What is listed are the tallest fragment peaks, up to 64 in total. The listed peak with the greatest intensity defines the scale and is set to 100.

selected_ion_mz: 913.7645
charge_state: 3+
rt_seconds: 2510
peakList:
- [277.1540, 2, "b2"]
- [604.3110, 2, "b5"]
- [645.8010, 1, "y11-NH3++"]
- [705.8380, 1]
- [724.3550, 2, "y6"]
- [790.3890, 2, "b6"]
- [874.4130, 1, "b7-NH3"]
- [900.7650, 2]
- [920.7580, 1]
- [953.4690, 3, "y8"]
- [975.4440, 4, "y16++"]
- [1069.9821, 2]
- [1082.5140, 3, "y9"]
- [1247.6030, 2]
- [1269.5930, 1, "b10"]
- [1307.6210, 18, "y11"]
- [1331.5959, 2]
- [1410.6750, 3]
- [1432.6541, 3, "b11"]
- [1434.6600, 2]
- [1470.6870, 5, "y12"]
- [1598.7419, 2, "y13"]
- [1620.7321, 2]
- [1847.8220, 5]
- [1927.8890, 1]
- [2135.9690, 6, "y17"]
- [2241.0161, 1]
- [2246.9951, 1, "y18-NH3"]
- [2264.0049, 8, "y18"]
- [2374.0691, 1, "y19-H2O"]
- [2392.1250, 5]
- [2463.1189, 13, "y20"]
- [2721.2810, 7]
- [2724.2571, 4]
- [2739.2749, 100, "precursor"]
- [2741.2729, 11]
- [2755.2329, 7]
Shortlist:
  LYAQQWTEVQYPQETQYDLTGR and a sodium ion in place of a proton (+21.982 Da), position not fixed by the fragments - 90%
Source protein: RagB/SusD domain protein (Fjoh_0404, A5FMX2)
Precursor neutral mass: 2738.272 Da

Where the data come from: The biological material was derived from Flavobacterium johnsoniae. Proteolysis: trypsin. The experiment used timsTOF Pro as its mass spectrometer.